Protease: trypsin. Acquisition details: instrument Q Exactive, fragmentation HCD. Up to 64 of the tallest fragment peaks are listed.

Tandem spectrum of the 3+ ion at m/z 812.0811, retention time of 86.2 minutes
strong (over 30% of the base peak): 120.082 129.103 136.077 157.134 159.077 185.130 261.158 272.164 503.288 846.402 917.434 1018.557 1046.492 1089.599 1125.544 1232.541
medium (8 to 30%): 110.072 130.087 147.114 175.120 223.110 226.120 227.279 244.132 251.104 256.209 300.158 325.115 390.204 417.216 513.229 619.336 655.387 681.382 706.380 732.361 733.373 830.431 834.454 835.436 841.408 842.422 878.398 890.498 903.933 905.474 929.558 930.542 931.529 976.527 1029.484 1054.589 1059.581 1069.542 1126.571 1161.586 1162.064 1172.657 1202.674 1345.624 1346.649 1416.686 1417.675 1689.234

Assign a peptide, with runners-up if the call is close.
LASYLDKVQALE[Carbamidomethyl]EANNDLENK (probable)

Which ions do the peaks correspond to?
mz,ion
147.114,y1
261.158,y2
390.204,y3
503.288,y4
732.361,y6
846.402,y7
917.434,y8
1046.492,y9
1232.541,y10
1345.624,y11
1416.686,y12
1125.544,y19++
185.130,b2
272.164,b3
890.498,b8
1018.557,b9
1089.599,b10
1202.674,b11
129.103,y1-H2O
130.087,y1-NH3
244.132,y2-NH3
417.216,b4-H2O
157.134,a2
159.077,AS internal
223.110,SY-CO internal
251.104,SY internal
300.158,LE[Carbamidomethyl] internal
136.077,immonium Y

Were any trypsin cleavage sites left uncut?
Yes: after K7 (1 in all).